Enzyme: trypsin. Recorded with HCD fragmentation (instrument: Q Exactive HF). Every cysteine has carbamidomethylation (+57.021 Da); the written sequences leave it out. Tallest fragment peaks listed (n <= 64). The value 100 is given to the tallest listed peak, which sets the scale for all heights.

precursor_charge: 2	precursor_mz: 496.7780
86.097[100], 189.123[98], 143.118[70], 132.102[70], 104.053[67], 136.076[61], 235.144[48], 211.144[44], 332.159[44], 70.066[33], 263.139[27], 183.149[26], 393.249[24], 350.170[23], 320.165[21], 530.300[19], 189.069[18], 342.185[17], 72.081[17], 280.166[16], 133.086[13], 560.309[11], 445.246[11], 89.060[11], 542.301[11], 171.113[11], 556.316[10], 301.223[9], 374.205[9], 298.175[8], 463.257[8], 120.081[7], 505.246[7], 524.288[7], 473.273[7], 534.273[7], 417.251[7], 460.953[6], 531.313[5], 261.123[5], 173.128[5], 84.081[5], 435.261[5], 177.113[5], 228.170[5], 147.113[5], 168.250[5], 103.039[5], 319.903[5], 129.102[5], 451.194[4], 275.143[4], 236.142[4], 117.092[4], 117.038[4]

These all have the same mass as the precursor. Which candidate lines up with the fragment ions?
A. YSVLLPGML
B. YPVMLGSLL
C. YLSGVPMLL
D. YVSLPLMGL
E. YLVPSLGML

YVSLPLMGL, listed as D.

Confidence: 0.99
Peak assignments: immonium P 70.066 | immonium V 72.081 | immonium L/I 86.097 | immonium M 104.053 | y1 132.102 | immonium Y 136.076 | y2-H2O 171.113 | LP-CO internal 183.149 | MG internal 189.069 | y2 189.123 | LP internal 211.144 | a2 235.144 | b2 263.139 | SLP-H2O internal 280.166 | SLP internal 298.175 | y3 320.165 | b3-H2O 332.159 | PLM internal 342.185 | b3 350.170 | a4 435.261 | b4-H2O 445.246 | b4 463.257 | y5 530.300 | b5-H2O 542.301 | b5 560.309